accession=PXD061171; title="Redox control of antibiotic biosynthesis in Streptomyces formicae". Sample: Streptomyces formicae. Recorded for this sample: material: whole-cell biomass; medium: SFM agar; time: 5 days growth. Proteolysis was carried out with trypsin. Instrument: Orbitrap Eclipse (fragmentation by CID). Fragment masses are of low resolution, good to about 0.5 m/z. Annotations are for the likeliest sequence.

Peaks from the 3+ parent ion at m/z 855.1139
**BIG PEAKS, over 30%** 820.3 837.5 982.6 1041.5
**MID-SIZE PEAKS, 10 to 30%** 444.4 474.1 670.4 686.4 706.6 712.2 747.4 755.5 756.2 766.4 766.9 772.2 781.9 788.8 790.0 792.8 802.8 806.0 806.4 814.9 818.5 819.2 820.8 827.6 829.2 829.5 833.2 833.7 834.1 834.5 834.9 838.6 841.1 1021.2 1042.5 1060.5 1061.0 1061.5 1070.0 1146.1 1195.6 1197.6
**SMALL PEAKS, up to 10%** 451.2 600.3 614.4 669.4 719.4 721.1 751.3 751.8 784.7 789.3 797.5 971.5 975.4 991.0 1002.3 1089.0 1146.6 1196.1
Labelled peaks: 444.4 -> y4+, 600.3 -> y6+ +GV, 971.5 -> b6+, 686.4 -> b10++, 982.6 -> b15++, 1060.5 -> b17++ +GV, 1089.0 -> b18++ +G
Best hit: (tmtpro)-DEPLVLGIETSC(cam)DETGVGIVR
Confidence in the match: tentative, 60%